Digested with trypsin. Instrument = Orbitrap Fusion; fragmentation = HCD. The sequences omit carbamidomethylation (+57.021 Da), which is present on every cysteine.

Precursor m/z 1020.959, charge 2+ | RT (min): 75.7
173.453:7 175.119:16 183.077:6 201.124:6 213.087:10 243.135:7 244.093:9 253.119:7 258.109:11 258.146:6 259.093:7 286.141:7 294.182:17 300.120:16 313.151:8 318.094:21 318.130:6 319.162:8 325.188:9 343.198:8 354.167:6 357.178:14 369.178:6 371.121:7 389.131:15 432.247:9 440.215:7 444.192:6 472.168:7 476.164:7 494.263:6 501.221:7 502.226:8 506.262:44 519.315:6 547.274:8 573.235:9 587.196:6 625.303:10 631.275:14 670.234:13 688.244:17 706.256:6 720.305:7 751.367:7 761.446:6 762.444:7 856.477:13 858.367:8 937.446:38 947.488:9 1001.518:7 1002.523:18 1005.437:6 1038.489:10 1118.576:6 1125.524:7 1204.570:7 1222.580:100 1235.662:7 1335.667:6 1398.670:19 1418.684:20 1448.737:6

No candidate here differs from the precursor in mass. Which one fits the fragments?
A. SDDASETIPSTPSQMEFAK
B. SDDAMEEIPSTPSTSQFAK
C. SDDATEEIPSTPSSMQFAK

Option A: SDDASETIPSTPSQMEFAK.

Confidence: high
Labelled peaks: 201.124 y2-NH3; 286.141 internal PST; 300.120 internal SET-H2O; 313.151 internal PSQ; 318.094 b3; 318.130 internal SET; 371.121 b4-H2O; 389.131 b4; 444.192 internal PSQM; 476.164 b5; 494.263 y4; 573.235 internal PSQME; 587.196 b6-H2O; 625.303 y5; 688.244 b7-H2O; 706.256 b7; 720.305 internal PSQMEF; 937.446 y8; 1038.489 y9; 1125.524 y10; 1204.570 y11-H2O; 1222.580 y11; 1335.667 y12